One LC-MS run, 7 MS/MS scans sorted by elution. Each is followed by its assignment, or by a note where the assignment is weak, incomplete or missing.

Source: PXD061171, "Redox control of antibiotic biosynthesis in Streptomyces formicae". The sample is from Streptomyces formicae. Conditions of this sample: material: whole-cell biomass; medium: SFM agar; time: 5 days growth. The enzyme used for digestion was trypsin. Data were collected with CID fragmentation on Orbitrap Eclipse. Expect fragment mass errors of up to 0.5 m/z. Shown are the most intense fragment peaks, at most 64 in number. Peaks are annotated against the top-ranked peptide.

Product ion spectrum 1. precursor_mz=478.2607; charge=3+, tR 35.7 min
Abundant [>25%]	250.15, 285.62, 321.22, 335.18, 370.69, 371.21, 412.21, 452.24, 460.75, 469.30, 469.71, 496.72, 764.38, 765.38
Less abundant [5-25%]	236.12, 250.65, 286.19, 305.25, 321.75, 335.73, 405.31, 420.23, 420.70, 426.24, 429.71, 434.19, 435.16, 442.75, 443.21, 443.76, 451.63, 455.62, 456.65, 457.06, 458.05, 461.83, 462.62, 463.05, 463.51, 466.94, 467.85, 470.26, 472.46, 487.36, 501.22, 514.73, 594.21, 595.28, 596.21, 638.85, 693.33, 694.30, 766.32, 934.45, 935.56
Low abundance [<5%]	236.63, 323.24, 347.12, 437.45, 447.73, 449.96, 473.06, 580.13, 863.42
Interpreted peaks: none
Possible peptides: no confident match

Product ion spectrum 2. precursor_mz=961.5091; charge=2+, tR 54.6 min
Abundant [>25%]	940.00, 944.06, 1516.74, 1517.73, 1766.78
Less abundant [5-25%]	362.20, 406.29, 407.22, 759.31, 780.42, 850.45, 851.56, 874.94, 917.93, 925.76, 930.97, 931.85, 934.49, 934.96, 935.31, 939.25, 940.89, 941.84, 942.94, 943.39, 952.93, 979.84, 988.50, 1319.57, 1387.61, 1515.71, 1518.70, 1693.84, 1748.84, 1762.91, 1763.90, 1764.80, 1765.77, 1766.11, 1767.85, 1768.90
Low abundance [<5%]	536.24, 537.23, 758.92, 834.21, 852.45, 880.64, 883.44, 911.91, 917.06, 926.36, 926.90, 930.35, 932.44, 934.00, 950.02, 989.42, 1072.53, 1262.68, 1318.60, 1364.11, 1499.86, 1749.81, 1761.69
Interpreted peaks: none
Possible peptides: no confident match

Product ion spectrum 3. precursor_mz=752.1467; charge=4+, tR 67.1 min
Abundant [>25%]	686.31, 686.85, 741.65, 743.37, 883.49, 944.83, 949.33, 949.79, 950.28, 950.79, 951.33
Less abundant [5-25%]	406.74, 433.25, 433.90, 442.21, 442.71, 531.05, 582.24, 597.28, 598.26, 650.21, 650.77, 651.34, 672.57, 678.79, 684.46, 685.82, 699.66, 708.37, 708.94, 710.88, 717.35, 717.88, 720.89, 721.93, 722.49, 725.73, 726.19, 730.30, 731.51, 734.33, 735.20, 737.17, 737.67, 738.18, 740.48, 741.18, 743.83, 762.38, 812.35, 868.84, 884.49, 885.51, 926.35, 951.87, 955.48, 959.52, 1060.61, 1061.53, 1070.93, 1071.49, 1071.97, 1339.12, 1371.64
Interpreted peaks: none
Possible peptides: unidentified

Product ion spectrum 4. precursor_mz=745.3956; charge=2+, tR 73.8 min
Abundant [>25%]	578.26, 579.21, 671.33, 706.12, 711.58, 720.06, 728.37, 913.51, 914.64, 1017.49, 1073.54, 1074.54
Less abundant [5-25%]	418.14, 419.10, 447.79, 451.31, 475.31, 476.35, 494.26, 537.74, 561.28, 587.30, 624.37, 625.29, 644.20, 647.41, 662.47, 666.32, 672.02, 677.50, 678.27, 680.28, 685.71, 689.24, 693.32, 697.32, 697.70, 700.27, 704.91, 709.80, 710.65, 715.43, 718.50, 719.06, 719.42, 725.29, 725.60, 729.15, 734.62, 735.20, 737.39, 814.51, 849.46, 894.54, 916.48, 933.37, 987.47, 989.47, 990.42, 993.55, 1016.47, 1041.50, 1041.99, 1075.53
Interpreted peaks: none
Possible peptides: not identified

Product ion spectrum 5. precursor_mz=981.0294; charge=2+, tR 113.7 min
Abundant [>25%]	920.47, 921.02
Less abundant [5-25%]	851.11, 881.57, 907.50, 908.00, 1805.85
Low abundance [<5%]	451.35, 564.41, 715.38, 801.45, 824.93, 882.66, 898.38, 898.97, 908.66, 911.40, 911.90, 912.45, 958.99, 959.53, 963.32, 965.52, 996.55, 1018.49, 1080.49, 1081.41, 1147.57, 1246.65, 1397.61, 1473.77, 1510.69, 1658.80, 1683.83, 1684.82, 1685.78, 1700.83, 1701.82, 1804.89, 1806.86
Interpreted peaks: none
Possible peptides: no reliable match

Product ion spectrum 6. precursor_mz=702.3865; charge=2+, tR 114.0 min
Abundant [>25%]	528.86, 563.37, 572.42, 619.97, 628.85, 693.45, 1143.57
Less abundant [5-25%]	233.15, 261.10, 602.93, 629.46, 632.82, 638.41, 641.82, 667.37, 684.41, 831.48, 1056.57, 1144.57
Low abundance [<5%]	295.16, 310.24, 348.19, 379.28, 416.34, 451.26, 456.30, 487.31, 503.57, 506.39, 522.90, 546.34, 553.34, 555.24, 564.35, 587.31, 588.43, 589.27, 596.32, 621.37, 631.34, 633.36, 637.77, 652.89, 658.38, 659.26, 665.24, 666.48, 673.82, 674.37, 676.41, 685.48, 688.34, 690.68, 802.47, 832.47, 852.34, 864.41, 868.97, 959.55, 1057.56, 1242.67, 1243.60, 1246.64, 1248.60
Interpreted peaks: none
Possible peptides: no peptide assigned

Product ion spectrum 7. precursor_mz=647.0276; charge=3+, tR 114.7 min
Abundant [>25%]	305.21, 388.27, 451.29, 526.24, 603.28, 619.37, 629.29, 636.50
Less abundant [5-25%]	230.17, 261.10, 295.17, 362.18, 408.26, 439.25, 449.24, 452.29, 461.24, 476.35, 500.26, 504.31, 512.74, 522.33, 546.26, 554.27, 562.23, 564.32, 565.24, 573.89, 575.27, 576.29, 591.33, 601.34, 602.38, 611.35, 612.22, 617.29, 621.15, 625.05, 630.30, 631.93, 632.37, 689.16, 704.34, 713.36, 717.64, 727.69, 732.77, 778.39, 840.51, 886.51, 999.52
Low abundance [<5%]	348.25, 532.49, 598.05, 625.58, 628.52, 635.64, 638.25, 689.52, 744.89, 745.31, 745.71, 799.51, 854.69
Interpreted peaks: none
Possible peptides: unidentified